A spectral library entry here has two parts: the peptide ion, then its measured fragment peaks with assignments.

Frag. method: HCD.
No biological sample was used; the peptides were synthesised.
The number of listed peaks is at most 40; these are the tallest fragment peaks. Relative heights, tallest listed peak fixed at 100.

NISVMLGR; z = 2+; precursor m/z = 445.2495
[110.071, 2]
[120.081, 3]
[129.102, 1]
[136.075, 1]
[141.102, 5]
[155.118, 12]
[158.092, 1] [y1-NH3]
[159.112, 2] [int. SV-CO]
[175.119, 7] [y1]
[183.113, 13] [int. IS-H2O]
[183.149, 2]
[187.107, 3] [int. SV]
[200.139, 79] [a2]
[201.123, 4] [int. IS]
[211.108, 2] [b2-NH3]
[215.114, 3] [y2-NH3]
[217.136, 2] [int. ML-CO]
[228.134, 11] [b2]
[232.141, 4] [y2]
[245.130, 1] [int. ML]
[256.128, 1]
[288.203, 1]
[297.155, 5] [b3-H2O]
[314.181, 4]
[315.165, 2] [b3]
[318.148, 5] [int. SVM]
[328.197, 4] [y3-NH3]
[345.224, 6] [y3]
[393.221, 2]
[428.228, 2]
[431.232, 1] [int. ISVM]
[459.240, 3] [y4-NH3]
[476.264, 15] [y4]
[575.332, 14] [y5]
[628.375, 1]
[644.358, 2] [y6-H2O]
[645.344, 2] [y6-NH3]
[662.365, 100] [y6]
[672.356, 2]
[785.435, 12]
Match probability: 99%

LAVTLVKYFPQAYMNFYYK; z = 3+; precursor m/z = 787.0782
[120.081, 16] [immonium F]
[129.102, 26] [y1-H2O]
[136.076, 23] [immonium Y]
[157.134, 53] [a2]
[185.128, 100] [b2]
[201.123, 14] [int. VT]
[215.139, 13] [int. TL]
[226.118, 24] [int. PQ]
[239.176, 12]
[284.197, 25] [b3]
[296.197, 13] [int. VTL-H2O]
[310.176, 22] [y2]
[314.207, 13] [int. VTL]
[367.234, 18] [b4-H2O]
[385.242, 25] [b4]
[473.240, 15] [y3]
[480.318, 15] [b5-H2O]
[498.329, 20] [b5]
[605.367, 12]
[654.292, 13] [y10-NH3++]
[662.805, 60] [y10++]
[734.349, 29] [y5]
[735.367, 17]
[752.434, 21]
[851.502, 16]
[865.390, 47] [y6]
[881.919, 30] [y13++]
[888.556, 23] [b8]
[931.454, 41] [y14++]
[987.996, 23] [y15++]
[1028.455, 64] [y7]
[1035.625, 44] [b9]
[1038.519, 61] [y16++]
[1088.054, 34] [y17++]
[1099.491, 65] [y8]
[1123.576, 15] [y18++]
[1227.550, 13] [y9]
[1324.603, 76] [y10]
[1471.672, 21] [y11]
[1634.730, 20] [y12]
Match probability: 99%